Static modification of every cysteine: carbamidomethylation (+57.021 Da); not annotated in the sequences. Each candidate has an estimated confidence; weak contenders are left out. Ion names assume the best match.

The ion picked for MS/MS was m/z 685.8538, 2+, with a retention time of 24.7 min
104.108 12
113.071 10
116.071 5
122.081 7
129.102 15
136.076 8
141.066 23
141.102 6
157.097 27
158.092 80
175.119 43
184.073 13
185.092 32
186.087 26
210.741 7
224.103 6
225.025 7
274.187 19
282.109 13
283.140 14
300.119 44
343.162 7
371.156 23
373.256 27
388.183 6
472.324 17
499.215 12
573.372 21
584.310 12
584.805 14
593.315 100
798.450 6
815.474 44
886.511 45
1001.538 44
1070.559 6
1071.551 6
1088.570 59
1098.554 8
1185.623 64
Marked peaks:
y(1): 175.12
y(2): 274.19
y(3): 373.26
y(4): 472.32
y(5): 573.37
y(7): 815.47
y(8): 886.51
y(9): 1001.54
y(10): 1088.57
y(11): 1185.62
y(11)²⁺: 593.32
b(2): 186.09
b(3): 283.14
y(7)-NH3: 798.45
y(10)-H2O: 1070.56
y(10)-NH3: 1071.55
y(11)-H2O²⁺: 584.31
y(11)-NH3²⁺: 584.81
a(2): 158.09
int(PS-CO): 157.10
int(PS): 185.09
int(PSD-H2O): 282.11
int(PSD): 300.12
int(APSD): 371.16
int(PSDAQ): 499.22
Candidate peptides:
* NAPSDAQNTVVVR	firm
PTMs: none | Elemental formula: C56H95N19O21 | Precursor error: -1.4 ppm | Cleavages seen: 10 of 12 | Observed mass: 1369.693 Da | Residues the ladder does not order: N1-A2, Q7-N8

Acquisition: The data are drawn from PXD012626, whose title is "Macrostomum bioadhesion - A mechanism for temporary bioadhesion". Source organism: Macrostomum lignano. Recorded for this sample: strain: DV1. Proteolysis: trypsin. Setup: Q Exactive, HCD.